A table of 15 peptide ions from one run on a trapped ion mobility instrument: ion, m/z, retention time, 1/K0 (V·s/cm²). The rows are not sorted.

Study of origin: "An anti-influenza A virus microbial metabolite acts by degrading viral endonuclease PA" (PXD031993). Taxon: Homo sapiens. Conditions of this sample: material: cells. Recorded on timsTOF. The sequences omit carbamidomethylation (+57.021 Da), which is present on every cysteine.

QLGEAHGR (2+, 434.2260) RT 5.5 min; 1/K0 = 0.784
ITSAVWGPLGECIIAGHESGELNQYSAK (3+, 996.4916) RT 68.4 min; 1/K0 = 1.054
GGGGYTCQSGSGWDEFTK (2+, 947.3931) RT 39.7 min; 1/K0 = 1.120
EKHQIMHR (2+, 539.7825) RT 0.7 min; 1/K0 = 0.847
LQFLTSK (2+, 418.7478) RT 33.8 min; 1/K0 = 0.790
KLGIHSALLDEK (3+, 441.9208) RT 25.8 min; 1/K0 = 0.818
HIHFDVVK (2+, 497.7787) RT 19.6 min; 1/K0 = 0.871
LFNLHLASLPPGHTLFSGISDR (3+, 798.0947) RT 72.5 min; 1/K0 = 0.955
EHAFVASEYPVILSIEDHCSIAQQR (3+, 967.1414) RT 63.8 min; 1/K0 = 1.079
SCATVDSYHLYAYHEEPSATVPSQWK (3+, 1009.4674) RT 46.0 min; 1/K0 = 1.113
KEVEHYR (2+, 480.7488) RT 2.0 min; 1/K0 = 0.825
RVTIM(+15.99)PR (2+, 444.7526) RT 10.7 min; 1/K0 = 0.799
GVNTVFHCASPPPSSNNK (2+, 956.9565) RT 20.9 min; 1/K0 = 1.173
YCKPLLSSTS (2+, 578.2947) RT 22.0 min; 1/K0 = 0.917
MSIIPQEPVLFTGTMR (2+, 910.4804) RT 78.1 min; 1/K0 = 1.134